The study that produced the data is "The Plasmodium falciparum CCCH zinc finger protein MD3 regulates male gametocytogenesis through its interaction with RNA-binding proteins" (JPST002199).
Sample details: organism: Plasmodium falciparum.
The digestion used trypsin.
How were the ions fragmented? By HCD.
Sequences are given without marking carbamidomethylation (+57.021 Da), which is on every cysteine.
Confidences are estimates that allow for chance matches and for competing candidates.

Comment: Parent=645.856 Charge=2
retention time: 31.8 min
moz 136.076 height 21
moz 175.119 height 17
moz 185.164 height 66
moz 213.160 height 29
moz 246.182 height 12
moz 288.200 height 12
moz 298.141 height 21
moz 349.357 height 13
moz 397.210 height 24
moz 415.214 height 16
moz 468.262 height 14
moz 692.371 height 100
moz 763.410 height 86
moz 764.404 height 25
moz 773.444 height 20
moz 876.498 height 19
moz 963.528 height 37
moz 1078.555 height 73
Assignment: LVDSIAPSIYGR
Confidence: secure, 99%
Molecular formula: C58H95N15O18; Theoretical neutral mass: 1289.6980 Da; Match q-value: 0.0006; Precursor neutral mass: 1289.697 Da; Order not shown by the fragments: L1-V2, P7-G11
Fragment assignments: 175.119 = y1+, 692.371 = y6+, 763.410 = y7+, 876.498 = y8+, 963.528 = y9+, 1078.555 = y10+, 213.160 = b2+, 415.214 = b4+, 397.210 = b4-H2O+, 185.164 = a2+, 136.076 = Y immonium